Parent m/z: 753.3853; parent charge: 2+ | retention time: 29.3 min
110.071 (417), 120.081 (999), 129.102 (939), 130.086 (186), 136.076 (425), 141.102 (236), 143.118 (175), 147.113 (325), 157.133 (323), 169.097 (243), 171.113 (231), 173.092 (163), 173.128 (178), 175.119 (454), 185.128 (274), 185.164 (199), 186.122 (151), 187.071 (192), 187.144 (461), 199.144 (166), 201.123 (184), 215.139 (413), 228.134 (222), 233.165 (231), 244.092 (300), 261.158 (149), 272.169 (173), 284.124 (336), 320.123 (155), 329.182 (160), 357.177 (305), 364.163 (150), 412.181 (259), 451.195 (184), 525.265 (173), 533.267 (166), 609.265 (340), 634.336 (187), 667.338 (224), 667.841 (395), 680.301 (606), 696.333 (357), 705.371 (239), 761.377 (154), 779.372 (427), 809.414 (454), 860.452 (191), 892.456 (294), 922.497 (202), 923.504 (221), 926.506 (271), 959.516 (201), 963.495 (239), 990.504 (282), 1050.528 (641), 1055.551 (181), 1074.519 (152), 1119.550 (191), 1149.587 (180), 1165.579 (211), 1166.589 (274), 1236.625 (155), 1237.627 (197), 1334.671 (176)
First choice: LGGEVSALVAGTSC(cam)GK 99%
Calculated monoisotopic mass: 1504.7555 Da | Error: +0.3 ppm | Intensity explained: 35% | Bonds covered: 12 of 15 | Neutral mass: 1504.756 Da | Order not fixed by the main ion series: L1-G2, G11-T12, C14-G15
Peak annotations: 129.102 -> y1-18, 1050.528 -> y11, 680.301 -> y7, 779.372 -> y8, 609.265 -> y6, 147.113 -> y1, 357.177 -> b4, 244.092 -> int GGE, 892.456 -> y9, 963.495 -> y10, 171.113 -> b2, 228.134 -> b3, 130.086 -> y1-17, 451.195 -> y4, 1149.587 -> y12, 143.118 -> a2, 525.265 -> b6-18, 329.182 -> a4, 186.122 -> y2-18, 364.163 -> y3

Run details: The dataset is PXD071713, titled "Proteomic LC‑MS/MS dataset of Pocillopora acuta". Source species: Pocillopora acuta. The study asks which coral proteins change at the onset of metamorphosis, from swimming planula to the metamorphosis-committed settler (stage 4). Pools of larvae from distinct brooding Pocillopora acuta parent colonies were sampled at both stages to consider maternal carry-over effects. Pools of 10 larvae extracted with TFA and neutralised with Tris, reduced (TCEP), alkylated (chloroacetamide), trypsin-digested and C18-desalted. NanoLC on CSH C18 with a 45 min gradient, Q Exactive HF, positive ESI, Top20 DDA. Experimental condition: material: whole larvae (pool of 10); time: stage 4 settler. Proteins were cut into peptides with trypsin. The instrument in this experiment was Q Exactive HF; ions were fragmented by HCD.